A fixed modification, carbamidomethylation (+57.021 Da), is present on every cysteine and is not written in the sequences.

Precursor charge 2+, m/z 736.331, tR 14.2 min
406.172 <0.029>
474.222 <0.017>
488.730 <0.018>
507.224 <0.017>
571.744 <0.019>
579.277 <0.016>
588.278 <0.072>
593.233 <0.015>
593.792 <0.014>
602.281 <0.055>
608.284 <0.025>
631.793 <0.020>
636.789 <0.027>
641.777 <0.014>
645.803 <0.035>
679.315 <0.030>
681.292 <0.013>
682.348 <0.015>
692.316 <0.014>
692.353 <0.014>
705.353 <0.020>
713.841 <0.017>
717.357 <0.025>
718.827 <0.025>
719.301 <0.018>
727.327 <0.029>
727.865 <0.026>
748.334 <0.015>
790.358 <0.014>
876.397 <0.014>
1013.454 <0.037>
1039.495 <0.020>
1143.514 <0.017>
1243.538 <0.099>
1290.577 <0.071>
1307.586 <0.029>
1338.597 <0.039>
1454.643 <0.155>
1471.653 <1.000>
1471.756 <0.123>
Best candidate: DLTEHQRGEHSY (confidence 0.99)
Modifications: none | Molecular formula: C61H90N20O23 | Neutral mass: 1470.647 Da | Order taken from the database: D1-L2, R7-E9
Marked peaks: y3 = 406.172; y8^2 = 507.224; y9^2 = 571.744; b10^2 = 602.281; b11-H2O^2 = 636.789; b11^2 = 645.803; precursor-H2O^2 = 727.327; y6 = 748.334; y7 = 876.397; y8 = 1013.454; y10 = 1243.538; b11 = 1290.577; y11-H2O = 1338.597; precursor = 1471.653

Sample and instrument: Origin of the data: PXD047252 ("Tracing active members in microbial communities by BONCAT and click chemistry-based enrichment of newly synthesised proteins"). Organisms in this study: Saccharomyces cerevisiae and Escherichia coli str. K-12 substr. W3110. The study develops a workflow to enrich newly synthesised proteins labelled by BONCAT (azidohomoalanine) using click chemistry and streptavidin affinity capture for metaproteomics. It was tested on a mixture of AHA-labelled E. coli shifted from glucose to lactose and unlabelled yeast. It was then applied to a laboratory biogas reactor community shifted from glucose to ethanol. The sample: extract: newly synthesised protein eluate (amino acid-blocked streptavidin beads). Digestion: trypsin. Instrument = Bruker Daltonics timsTOF series.